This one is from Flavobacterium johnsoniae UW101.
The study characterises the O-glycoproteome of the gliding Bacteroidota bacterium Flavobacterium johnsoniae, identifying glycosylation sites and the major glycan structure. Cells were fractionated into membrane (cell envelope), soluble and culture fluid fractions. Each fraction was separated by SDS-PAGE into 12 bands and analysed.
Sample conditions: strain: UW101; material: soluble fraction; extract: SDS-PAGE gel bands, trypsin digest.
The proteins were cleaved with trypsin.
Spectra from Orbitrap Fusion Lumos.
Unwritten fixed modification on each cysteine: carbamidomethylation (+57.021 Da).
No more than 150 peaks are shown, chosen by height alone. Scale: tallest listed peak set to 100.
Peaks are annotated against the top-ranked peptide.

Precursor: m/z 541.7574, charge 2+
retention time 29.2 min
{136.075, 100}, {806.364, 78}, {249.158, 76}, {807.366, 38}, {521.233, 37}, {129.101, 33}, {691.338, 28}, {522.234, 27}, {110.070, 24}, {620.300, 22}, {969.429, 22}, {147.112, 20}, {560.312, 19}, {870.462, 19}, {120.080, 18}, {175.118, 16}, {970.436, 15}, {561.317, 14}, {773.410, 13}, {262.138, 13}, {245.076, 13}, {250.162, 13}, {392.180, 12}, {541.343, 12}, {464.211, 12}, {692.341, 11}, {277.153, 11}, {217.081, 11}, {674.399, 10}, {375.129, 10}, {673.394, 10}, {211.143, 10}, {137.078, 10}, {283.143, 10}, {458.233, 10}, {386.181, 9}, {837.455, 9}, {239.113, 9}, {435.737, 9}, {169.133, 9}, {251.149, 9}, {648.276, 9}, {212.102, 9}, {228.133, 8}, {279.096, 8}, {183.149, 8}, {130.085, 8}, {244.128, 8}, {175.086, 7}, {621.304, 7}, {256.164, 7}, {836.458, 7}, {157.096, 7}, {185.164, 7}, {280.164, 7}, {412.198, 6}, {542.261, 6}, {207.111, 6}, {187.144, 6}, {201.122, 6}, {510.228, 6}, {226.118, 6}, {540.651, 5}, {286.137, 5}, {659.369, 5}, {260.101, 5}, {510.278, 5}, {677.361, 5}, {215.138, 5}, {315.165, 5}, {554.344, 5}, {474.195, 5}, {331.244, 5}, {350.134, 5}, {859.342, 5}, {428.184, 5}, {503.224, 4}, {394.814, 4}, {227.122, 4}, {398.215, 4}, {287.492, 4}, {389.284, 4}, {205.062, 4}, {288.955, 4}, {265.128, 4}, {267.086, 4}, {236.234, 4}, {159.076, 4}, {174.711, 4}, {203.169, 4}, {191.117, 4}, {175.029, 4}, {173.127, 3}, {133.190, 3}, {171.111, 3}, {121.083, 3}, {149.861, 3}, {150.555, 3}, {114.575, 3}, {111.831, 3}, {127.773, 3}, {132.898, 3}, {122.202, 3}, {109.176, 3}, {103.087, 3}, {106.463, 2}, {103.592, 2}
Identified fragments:
129.10,y1-H2O
130.09,y1-NH3
136.08,Imm-Y
137.08,Imm-Y 13C
147.11,y1
157.10,int(VG)
171.11,int(AV)
228.13,int(AVG)
244.13,y2-H2O
249.16,a2
250.16,a2 13C
260.10,int(GW[+15.9949])
262.14,y2
277.15,b2
279.10,int(YD)
286.14,int(DAV)
350.13,int(YDA)
375.13,int(GW[+15.9949]D)
392.18,b3
464.21,y3
474.20,int(VGW[+15.9949]D)
503.22,y4-H2O
521.23,y4
522.23,y4 13C
620.30,y5
621.30,y5 13C
691.34,y6
692.34,y6 13C
806.36,y7
807.37,y7 13C
969.43,y8
970.44,y8 13C
Putative IDs:
  LYDAVGW[+15.9949]DK, probability 90%
Error: -7.2 ppm; Share of listed intensity explained: 56%; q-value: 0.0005; Protein's organism: Flavobacterium johnsoniae